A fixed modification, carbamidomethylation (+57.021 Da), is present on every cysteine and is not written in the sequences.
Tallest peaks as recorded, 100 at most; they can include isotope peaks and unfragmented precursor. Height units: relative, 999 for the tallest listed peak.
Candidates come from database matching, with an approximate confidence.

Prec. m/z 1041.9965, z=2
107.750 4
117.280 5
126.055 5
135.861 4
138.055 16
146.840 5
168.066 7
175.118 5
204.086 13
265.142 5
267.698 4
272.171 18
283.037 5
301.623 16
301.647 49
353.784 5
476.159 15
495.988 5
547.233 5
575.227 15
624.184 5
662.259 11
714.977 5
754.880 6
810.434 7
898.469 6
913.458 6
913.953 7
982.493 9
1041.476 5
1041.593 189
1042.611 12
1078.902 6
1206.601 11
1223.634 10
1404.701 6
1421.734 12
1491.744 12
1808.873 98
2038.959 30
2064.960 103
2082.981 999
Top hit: CPW[+31.9898]VSPTPVENCPVRPR (0.40)
Identified fragments:
m/z 2082.981: parent
m/z 1808.873: y15-NH3
m/z 272.171: y2
m/z 476.159: b3
m/z 575.227: b4
m/z 1421.734: y12
m/z 1491.744: y13-NH3
m/z 1206.601: y10-NH3
m/z 662.259: b5
m/z 1223.634: y10
m/z 913.953: y15^2+ isotope
m/z 1404.701: y12-NH3
m/z 754.880: y13^2+
m/z 913.458: y15^2+
m/z 898.469: y7
m/z 175.118: y1
m/z 547.233: a4

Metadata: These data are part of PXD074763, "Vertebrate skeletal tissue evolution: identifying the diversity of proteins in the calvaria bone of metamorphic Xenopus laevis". Derived from Xenopus laevis. enzyme=trypsin. Tandem mass spectra were obtained on Q Exactive HF-X. Fragments with a clear isotope pattern were recalculated as singly charged ions.